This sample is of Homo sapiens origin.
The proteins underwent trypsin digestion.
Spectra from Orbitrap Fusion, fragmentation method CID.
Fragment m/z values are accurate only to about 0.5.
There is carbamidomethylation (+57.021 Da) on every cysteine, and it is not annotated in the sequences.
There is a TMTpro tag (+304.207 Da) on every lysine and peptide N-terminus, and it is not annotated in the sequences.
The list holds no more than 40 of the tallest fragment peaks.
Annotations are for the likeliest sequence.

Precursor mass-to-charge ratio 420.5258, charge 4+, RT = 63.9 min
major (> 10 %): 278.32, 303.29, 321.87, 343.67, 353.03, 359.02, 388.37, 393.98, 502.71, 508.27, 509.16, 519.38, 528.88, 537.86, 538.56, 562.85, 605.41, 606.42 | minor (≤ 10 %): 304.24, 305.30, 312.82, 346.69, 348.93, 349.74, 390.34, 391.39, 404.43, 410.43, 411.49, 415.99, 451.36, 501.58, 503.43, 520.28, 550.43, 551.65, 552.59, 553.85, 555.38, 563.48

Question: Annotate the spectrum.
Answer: 451.36 is y_1 | 508.27 is y_2 | 605.41 is y_3 | 303.29 is y_3²⁺ | 519.38 is y_4²⁺ | 562.85 is y_5²⁺ | 555.38 is b_2 | 278.32 is b_2²⁺ | 321.87 is b_3²⁺ | 537.86 is b_4²⁺ | 359.02 is b_4³⁺ | 528.88 is b_4-H2O²⁺ | 390.34 is a_1 | 606.42 is y_3+i

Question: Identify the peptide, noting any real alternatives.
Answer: LHSKPGK (prob. 0.98)

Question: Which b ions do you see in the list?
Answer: b2, b3 and b4.

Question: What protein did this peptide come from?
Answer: Rab11 family-interacting protein 5 (RAB11FIP5, Q9BXF6), residues 148 to 154.

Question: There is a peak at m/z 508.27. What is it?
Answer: Peak at m/z 508.27, assigned y_2: the last 2 residues (GK), charge 1+.